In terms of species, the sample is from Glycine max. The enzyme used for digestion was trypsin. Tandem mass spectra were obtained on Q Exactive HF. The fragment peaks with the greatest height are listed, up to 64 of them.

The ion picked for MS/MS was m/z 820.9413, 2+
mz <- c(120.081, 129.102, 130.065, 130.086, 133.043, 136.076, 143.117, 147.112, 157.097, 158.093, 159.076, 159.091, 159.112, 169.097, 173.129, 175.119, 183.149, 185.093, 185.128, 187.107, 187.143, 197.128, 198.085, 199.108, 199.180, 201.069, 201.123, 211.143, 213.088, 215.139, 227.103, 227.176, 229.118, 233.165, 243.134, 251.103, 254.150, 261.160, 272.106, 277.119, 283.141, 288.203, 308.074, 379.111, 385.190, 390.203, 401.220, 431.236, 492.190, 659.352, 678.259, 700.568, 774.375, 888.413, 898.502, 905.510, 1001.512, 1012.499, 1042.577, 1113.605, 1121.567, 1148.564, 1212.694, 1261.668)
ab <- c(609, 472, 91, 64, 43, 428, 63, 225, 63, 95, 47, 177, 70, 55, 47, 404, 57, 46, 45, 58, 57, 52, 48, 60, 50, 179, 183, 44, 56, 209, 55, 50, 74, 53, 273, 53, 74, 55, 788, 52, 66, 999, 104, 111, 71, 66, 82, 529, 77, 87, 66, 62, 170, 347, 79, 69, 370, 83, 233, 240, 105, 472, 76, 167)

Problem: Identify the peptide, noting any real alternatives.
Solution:
* GVNGTVAHEFIIDLR	99%

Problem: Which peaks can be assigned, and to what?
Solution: 175.119: y1; 288.203: y2; 905.510: y7; 1042.577: y8; 1113.605: y9; 157.097: b2; 158.093: y1-NH3; 129.102: a2; 390.203: internal-EFI; 120.081: Imm-F
Apparently also in the isolation window: M[Oxidation]C[Carbamidomethyl]ALFINDLDAGAGR, 2+, precursor 820.38. Ions: 308.074: b2; 379.111: b3; 431.236: y5; 659.352: y7; 774.375: y8; 888.413: y9; 1148.564: y11